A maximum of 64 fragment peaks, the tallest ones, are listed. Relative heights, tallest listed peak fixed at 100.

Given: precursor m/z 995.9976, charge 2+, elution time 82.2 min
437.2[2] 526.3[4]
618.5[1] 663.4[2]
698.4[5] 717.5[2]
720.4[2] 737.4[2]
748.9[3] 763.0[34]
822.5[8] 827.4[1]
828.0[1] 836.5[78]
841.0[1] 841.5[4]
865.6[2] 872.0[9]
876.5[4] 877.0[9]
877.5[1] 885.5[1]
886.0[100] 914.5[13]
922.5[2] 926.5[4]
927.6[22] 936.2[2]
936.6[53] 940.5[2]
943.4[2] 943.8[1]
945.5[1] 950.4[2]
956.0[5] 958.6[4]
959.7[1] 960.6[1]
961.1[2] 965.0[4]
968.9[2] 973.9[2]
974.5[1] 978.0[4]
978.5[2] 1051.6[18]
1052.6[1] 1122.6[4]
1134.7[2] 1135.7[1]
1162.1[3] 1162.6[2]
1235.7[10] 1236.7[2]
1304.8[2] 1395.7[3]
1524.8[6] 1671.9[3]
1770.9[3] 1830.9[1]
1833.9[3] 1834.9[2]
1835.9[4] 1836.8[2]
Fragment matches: b3 at 737.4; b4 at 865.6; b5 at 936.6; b6 at 1051.6; b7 at 1122.6; b8 at 1235.7; b9 at 1395.7; b9++ at 698.4; b10 at 1524.8; b10++ at 763.0; b11 at 1671.9; b11++ at 836.5; b12 at 1770.9; b12++ at 886.0; y8-H2O at 922.5; b3-NH3 at 720.4; b12-H2O++ at 877.0; b13-H2O++ at 927.6; b6 iso1 at 1052.6
Best hit: [TMTpro]-FREQADALC[Carbamidomethyl]EFVTT (0.99)
Modifications: a TMTpro tag on the N-terminus and carbamidomethylation on C9
Molecular formula: C81[13C]7H136N20[15N]2O28S
Calculated mass: 1989.9791 Da
Matched intensity: 74%
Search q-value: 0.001
Source protein: Acyl-CoA dehydrogenase (KY5_7969, A0A291QN75)
Position in protein: 453-466
Specificity: one end was not made by the enzyme
Stretches of unproven order: F1-E3

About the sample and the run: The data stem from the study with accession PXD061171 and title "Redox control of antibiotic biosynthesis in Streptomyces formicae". This one is from Streptomyces formicae. Experimental condition: material: whole-cell biomass; medium: SFM agar; time: 5 days growth. enzyme=trypsin. How were the spectra acquired? On Orbitrap Eclipse, using CID. Fragment masses are of low resolution, good to about 0.5 m/z.